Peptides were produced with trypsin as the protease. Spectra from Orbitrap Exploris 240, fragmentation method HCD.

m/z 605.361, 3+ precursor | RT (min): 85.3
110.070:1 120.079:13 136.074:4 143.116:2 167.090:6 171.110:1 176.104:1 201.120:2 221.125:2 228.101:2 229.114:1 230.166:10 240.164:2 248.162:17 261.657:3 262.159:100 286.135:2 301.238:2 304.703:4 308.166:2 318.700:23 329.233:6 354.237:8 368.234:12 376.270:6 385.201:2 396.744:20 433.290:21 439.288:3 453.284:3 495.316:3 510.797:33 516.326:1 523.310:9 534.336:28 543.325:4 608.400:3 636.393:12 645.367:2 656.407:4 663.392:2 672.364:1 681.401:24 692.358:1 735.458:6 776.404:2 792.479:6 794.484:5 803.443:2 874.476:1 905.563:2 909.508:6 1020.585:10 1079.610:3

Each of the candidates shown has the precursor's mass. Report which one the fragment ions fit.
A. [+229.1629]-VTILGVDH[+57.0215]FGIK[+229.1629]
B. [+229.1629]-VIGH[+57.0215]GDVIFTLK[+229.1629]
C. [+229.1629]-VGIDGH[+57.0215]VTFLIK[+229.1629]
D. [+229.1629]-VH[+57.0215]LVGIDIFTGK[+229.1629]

[+229.1629]-VH[+57.0215]LVGIDIFTGK[+229.1629], labeled D. Counting the matched b and y ions gives 2 for A, 2 for B, 2 for C and 20 for D.

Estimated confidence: probable
Fragment annotation:
110.070 → imm(H)
120.079 → imm(F)
143.116 → int GI-CO
171.110 → int GI
201.120 → int ID-CO
229.114 → int ID
230.166 → tag ion
262.159 → b2++
286.135 → int GID
301.238 → a1
308.166 → int H[+57.0215]L
318.700 → b3++
329.233 → b1
368.234 → b4++
376.270 → y1
385.201 → int VGID
396.744 → b5++
433.290 → y2
453.284 → b6++
495.316 → a2
510.797 → b7++
516.326 → y3-H2O
523.310 → b2
534.336 → y3
608.400 → a3
636.393 → b3
663.392 → y4-H2O
681.401 → y4
735.458 → b4
792.479 → b5
794.484 → y5
905.563 → b6
909.508 → y6
1020.585 → b7
1079.610 → y8